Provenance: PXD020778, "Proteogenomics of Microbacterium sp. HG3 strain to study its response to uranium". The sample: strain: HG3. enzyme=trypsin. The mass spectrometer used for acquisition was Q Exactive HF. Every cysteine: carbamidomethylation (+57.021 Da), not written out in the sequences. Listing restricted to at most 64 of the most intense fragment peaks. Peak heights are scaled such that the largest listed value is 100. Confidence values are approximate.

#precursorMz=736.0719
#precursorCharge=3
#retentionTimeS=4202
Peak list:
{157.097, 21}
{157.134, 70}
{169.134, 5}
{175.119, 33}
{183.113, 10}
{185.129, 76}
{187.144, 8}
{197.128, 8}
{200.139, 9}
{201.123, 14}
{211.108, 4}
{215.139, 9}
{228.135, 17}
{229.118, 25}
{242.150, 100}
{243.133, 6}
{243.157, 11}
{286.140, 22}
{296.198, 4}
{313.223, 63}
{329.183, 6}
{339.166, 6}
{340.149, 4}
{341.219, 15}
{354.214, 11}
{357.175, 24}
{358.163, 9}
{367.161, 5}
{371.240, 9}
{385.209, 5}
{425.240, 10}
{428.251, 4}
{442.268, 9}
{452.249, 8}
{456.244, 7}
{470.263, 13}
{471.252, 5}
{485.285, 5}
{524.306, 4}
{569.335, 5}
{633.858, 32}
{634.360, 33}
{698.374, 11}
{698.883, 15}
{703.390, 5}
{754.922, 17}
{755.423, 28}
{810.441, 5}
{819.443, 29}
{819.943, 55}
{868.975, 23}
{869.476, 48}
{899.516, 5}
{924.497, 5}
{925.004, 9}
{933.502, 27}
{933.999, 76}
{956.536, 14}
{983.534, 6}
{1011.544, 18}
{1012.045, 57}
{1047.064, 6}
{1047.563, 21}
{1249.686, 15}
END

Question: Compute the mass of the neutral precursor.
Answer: Take the m/z, subtract 1.00728, multiply what remains by 3, and you get 2205.194 Da.

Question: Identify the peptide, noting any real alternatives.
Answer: LAGVEVEIEPGRGPVFANPVR [99%]

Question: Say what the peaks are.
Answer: 242.150 (b(3)), 185.129 (b(2)), 157.134 (a(2)), 313.223 (a(4)), 819.943 (y(15)^2 isotope), 869.476 (y(16)^2 isotope), 634.360 (y(12)^2 isotope), 175.119 (y(1)), 633.858 (y(12)^2), 819.443 (y(15)^2), 755.423 (y(14)^2 isotope), 933.502 (y(17)^2), 229.118 (VE internal), 357.175 (AGVE internal), 868.975 (y(16)^2), 286.140 (GVE internal), 157.097 (GV internal), 1011.544 (y(19)^2), 754.922 (y(14)^2), 228.135 (AGV internal), 1249.686 (y(12)-NH3), 341.219 (b(4)), 956.536 (y(9)), 201.123 (VE-CO internal), 470.263 (b(5)), 354.214 (y(3)-NH3), 698.374 (b(7)), 442.268 (a(5)), 925.004 (y(17)-H2O^2 isotope), 371.240 (y(3)), 215.139 (EI-CO internal), 358.163 (EVE internal), 452.249 (b(5)-H2O), 197.128 (PV internal), 243.133 (EI internal), 1047.064 (y(20)^2), 810.441 (y(15)-H2O^2), 924.497 (y(17)-H2O^2), 899.516 (y(8)), 703.390 (y(6)), 169.134 (PV-CO internal), 485.285 (y(4)), 569.335 (b(6)), 385.209 (GVEV internal), 211.108 (VE-H2O internal), 340.149 (EVE-H2O internal)

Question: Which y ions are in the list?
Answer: y1, y3, y4, y6, y8, y9, y12, y14, y15, y16, y17, y19 and y20.

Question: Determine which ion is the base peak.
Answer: The identity of the m/z 242.150 peak is b(3): the first 3 residues (LAG), charge 1+.

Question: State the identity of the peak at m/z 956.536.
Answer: You are looking at y(9) at m/z 956.536, which corresponds to the last 9 residues (GPVFANPVR), charge 1+.